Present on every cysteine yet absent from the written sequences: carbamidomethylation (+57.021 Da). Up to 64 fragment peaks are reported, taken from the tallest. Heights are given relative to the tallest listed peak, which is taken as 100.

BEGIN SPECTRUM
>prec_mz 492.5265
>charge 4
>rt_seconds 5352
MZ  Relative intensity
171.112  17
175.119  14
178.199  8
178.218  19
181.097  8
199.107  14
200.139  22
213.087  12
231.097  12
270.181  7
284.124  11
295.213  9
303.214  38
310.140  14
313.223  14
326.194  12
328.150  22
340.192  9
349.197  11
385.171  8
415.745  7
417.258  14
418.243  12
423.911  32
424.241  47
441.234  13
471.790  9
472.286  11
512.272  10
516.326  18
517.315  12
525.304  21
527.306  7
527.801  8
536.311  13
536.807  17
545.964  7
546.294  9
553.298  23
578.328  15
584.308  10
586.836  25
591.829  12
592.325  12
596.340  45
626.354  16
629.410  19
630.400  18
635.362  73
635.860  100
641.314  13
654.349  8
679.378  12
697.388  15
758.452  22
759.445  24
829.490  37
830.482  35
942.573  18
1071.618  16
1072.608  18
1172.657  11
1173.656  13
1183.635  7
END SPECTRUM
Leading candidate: AKLPDATPTELAELVN[Deamidated]KR
Assignment confidence: secure, 98%
Modifications: deamidation on N16 | Elemental formula: C86H147N23O29 | Monoisotopic mass: 1966.0735 Da | Error: +1.7 ppm | Intensity explained: 59% | Cleavages seen: 15 of 17 | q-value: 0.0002 | Protein: Vitamin D-binding protein (GC, F6WR51) | Residues: 444-461 | Residues whose order the peaks leave open: A1-K2, P4-D5
Marked peaks:
m/z 175.119: y1
m/z 303.214: y2
m/z 418.243: y3
m/z 517.315: y4
m/z 630.400: y5
m/z 759.445: y6
m/z 830.482: y7
m/z 415.745: y7^2
m/z 472.286: y8^2
m/z 1072.608: y9
m/z 536.807: y9^2
m/z 1173.656: y10
m/z 635.860: y11^2
m/z 424.241: y11^3
m/z 200.139: b2
m/z 313.223: b3
m/z 525.304: b5
m/z 596.340: b6
m/z 697.388: b7
m/z 349.197: b7^2
m/z 527.801: y9-H2O^2
m/z 295.213: b3-H2O
m/z 578.328: b6-H2O
m/z 679.378: b7-H2O
m/z 340.192: b7-H2O^2
m/z 171.112: TP-CO internal
m/z 181.097: TP-H2O internal
m/z 199.107: TP internal
m/z 213.087: PD internal
m/z 231.097: TE internal
m/z 284.124: PDA internal
m/z 310.140: PTE-H2O internal
m/z 328.150: PTE internal
m/z 441.234: PTEL internal
m/z 512.272: PTELA internal
m/z 641.314: PTELAE internal

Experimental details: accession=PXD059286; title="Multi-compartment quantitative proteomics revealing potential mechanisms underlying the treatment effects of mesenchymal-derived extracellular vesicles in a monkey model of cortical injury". The sample was prepared from Macaca mulatta. High Select depletion of abundant plasma proteins, detergent-cocktail extraction, precipitation and on-pellet trypsin digestion (SEPOD); nano-LC on 65 cm CSH C18 column, 180 min gradient, Orbitrap Fusion Lumos DDA, 240k MS1, HCD MS2 in Orbitrap. Sample details: material: depleted plasma; health: cortical injury of primary motor cortex; time: 14 days after injury (before second infusion). Digested with trypsin. Which instrument and fragmentation? Orbitrap Fusion Lumos and HCD.